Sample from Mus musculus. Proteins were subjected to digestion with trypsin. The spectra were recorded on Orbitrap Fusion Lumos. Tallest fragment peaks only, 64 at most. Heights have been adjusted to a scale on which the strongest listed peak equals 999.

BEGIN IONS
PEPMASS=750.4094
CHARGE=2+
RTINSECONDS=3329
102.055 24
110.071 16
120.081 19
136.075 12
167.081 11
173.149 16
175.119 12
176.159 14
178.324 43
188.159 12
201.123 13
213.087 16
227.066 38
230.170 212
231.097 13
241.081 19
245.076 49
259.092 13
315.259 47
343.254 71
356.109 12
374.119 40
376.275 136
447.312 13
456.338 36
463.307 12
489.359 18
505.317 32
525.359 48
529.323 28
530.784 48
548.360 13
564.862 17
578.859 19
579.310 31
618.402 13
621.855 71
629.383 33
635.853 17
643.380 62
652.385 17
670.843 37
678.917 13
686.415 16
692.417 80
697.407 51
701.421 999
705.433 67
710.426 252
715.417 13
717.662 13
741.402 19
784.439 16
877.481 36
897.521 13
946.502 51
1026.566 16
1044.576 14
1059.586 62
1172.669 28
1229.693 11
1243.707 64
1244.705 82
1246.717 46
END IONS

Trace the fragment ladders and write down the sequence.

The precursor is at m/z 750.4094, its charge is 2+, and its neutral mass is 1498.804 Da.

The y ions, taken from the C-terminus, build up from water plus a proton (19.018):
y1 376.275: +357.257 = K(+229.16)
y2 505.317: +129.042 = E
y3 618.402: +113.085 = L/I
y4 705.433: +87.031 = S
y6 877.481: +172.048 = a mass that would fit D + G
MH+ - last y ion: 622.33 = an open gap

b fragments, read from the N-terminus, starting with one proton (1.007):
b1 343.254: +342.247 = L/I with the terminal +229.16
b2 456.338: +113.084 = L/I

Across the two ladders, b 456.338 to the complement of y 877.481: 167.00 = S(+79.97)

That gives [TMT6plex]-LLS[Phospho](172.048 Da)SLEK[TMT6plex]; these steps do not settle the rest. I and L are not distinguished.

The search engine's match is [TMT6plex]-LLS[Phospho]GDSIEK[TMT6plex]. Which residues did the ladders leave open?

172.048 = GD (calculated 172.048)
Total: 1498.805 Da calculated, 1498.804 Da from the precursor.

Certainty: 0.99
Annotation:
701.421,p-H3PO4 2+
230.170,intact tag
376.275,y1
343.254,b1
705.433,y4
1059.586,y8-H3PO4
697.407,b5-H3PO4
946.502,y7-H3PO4
525.359,b3-H3PO4
315.259,a1
877.481,y6
456.338,b2
505.317,y2
102.055,immonium E
741.402,p-H2O 2+
1026.566,b8-H3PO4
784.439,b6-H3PO4
897.521,b7-H3PO4
618.402,y3
201.123,internal SI